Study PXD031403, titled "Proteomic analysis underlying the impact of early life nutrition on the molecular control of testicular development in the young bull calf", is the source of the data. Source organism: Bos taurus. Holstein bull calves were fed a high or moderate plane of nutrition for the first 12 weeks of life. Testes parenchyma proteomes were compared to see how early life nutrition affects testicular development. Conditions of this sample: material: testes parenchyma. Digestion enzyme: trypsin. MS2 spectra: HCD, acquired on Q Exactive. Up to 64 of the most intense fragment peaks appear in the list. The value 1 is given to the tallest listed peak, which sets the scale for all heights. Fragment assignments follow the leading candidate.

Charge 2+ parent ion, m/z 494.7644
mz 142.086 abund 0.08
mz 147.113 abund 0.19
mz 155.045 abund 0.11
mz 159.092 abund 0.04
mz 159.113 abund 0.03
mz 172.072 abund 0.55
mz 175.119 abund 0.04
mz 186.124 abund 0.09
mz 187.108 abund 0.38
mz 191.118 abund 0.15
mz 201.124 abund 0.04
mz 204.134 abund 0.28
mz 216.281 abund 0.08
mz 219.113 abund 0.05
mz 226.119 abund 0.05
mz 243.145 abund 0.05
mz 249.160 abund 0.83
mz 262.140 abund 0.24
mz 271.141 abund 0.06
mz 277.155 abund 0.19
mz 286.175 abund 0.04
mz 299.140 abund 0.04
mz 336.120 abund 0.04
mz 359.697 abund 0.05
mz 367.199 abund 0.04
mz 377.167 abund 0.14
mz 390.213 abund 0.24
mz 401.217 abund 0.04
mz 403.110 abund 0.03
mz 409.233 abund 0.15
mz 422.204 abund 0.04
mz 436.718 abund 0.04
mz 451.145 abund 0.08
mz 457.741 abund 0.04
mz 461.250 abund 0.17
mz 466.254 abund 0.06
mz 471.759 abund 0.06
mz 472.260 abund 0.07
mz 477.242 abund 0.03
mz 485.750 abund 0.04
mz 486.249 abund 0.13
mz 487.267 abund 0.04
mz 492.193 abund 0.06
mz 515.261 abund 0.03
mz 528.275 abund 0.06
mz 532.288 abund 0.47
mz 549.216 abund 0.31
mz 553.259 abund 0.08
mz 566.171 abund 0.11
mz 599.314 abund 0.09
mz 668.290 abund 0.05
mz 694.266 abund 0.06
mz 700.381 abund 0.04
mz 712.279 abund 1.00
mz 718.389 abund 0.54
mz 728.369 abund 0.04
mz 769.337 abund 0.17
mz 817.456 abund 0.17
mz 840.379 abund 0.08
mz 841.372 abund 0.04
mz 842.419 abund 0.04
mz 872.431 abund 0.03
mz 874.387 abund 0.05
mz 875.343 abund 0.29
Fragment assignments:
- 147.113: y(1)
- 155.045: b(2)-17
- 159.092: imm. W
- 172.072: b(2)
- 186.124: y(2)-18
- 187.108: y(2)-17
- 204.134: y(2)
- 243.145: a(3)
- 271.141: b(3)
- 286.175: internal VK[Carboxymethyl]
- 359.697: y(6)^2
- 390.213: y(3)
- 409.233: y(7)^2
- 457.741: y(8)-17^2
- 461.250: y(4)
- 466.254: y(8)^2
- 486.249: precursor-17^2
- 515.261: y(5)-17
- 528.275: b(5)
- 532.288: y(5)
- 599.314: b(6)
- 718.389: y(6)
- 817.456: y(7)
- 842.419: b(8)
Interpretation: GNVK[Carboxymethyl]AAWGK
Est. probability: 0.75
Not ruled out: something else, probability 0.25
Measured neutral mass: 987.514 Da